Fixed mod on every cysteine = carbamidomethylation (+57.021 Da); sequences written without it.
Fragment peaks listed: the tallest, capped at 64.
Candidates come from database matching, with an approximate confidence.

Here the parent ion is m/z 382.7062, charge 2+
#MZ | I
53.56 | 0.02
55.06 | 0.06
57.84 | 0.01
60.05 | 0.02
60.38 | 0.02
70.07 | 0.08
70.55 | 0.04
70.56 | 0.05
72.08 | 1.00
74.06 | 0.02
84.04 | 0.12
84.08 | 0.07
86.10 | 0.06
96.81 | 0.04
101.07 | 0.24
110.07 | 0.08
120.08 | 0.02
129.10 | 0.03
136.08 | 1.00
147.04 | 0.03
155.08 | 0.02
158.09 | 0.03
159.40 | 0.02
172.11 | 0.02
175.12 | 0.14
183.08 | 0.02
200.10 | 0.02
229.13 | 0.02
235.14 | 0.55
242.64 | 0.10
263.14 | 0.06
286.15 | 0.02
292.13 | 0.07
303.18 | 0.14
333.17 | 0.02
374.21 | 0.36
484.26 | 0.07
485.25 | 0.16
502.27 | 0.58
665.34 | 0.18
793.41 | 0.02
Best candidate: VYQAGAR (0.99)
PTMs: none
Theoretical neutral mass: 763.3977 Da
Mass error: +0.2 ppm
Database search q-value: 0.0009
Source protein: Apolipoprotein E (APOE, P02649)
Location: 179-185
Taxon: Homo sapiens
Neutral mass: 763.398 Da
Peptide ends: one end was not made by the enzyme
Stretches of unproven order: G5-A6
Ion assignments: 72.08 -> imm(V), 84.04 -> imm(Q-NH3), 101.07 -> imm(Q), 136.08 -> imm(Y), 158.09 -> y1-NH3, 172.11 -> internal QA-CO, 175.12 -> y1, 200.10 -> internal QA, 229.13 -> y2-NH3, 235.14 -> a2, 263.14 -> b2, 286.15 -> y3-NH3, 292.13 -> internal YQ, 303.18 -> y3, 333.17 -> y6++, 374.21 -> y4, 485.25 -> y5-NH3, 502.27 -> y5, 665.34 -> y6

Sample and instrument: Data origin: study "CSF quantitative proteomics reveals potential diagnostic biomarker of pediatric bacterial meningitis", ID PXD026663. Taxon: Homo sapiens. Recorded for this sample: material: cerebrospinal fluid. Proteins were proteolysed with trypsin. Acquired on Q Exactive. Processing: isotope clusters collapsed and converted to charge 1; other peaks left as measured.